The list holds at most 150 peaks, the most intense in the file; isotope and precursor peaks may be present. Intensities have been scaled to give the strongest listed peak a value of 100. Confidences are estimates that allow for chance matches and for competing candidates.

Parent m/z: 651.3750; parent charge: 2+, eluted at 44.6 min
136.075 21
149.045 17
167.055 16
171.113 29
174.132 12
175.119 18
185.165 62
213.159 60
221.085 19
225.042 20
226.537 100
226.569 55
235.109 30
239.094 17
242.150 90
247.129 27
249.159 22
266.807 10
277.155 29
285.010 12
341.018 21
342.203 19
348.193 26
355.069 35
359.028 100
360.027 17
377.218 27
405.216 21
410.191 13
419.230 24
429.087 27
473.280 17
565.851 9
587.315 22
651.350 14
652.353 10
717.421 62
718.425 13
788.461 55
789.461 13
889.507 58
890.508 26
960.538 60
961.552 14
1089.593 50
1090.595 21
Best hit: VLEATAGSVVTVR (confidence 99%)
PTMs: none; Elemental formula: C56H100N16O19; Calculated mass: 1300.7351 Da; Share of listed intensity explained: 36%; Bond coverage: 6 of 12; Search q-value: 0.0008; Observed mass: 1300.735 Da; Order not shown by the fragments: V1-L2, G7-V12
Matched peaks:
175.119: y_1
717.421: y_7
788.461: y_8
889.507: y_9
960.538: y_10
1089.593: y_11
213.159: b_2
342.203: b_3
185.165: a_2
718.425: y_7 isotope
789.461: y_8 isotope
890.508: y_9 isotope
1090.595: y_11 isotope

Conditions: Taxon: Fomitopsis pinicola. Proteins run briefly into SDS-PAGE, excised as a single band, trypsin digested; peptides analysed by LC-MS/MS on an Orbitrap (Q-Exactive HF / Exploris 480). Enzyme: trypsin. Mass spectrometer: Orbitrap Exploris 480.